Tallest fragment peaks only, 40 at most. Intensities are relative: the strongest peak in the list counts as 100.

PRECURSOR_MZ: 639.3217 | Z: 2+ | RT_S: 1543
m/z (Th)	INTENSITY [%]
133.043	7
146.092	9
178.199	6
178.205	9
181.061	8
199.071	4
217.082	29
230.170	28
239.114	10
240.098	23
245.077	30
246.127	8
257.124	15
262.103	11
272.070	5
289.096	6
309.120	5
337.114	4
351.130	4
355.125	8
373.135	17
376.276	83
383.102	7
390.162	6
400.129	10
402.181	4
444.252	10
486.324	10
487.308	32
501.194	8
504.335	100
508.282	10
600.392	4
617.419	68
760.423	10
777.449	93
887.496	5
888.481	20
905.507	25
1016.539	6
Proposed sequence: DEQQC(cam)LQK(tmt)
Assignment confidence: 99%
Modifications: carbamidomethylation on C5 and a TMT 6/10/11-plex tag on K8
Chemical formula: C49[13C]4H89N14[15N]O19S
Monoisotopic mass: 1276.6284 Da
Precursor mass error: +0.3 ppm
Cleavages seen: 6 of 7
Taxon: Mus musculus
Order not fixed by the main ion series: D1-E2
Assigned peaks:
y1+	376.276
y2+	504.335
y3+	617.419
y4+	777.449
y5+	905.507
b2+	245.077
b3+	373.135
b4+	501.194
y2-H2O+	486.324
y2-NH3+	487.308
y3-NH3+	600.392
y4-NH3+	760.423
y5-NH3+	888.481
y6-NH3+	1016.539
b3-H2O+	355.125
a2+	217.082
int. QQ	257.124
int. QC(cam)	289.096
int. QC(cam)L	402.181
immonium C(cam)	133.043
whole tag	230.170

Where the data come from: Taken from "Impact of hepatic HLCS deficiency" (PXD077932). The biological source of the sample is Mus musculus. The sample: run type: fraction series; material: liver; genotype: Hlcs floxed; time: 24 h fasted; tmt mix: eGFP-injected control and iCre-injected Hlcs liver knockout; fraction: 15. Digest: trypsin. Which instrument and fragmentation? Orbitrap Fusion Lumos and HCD.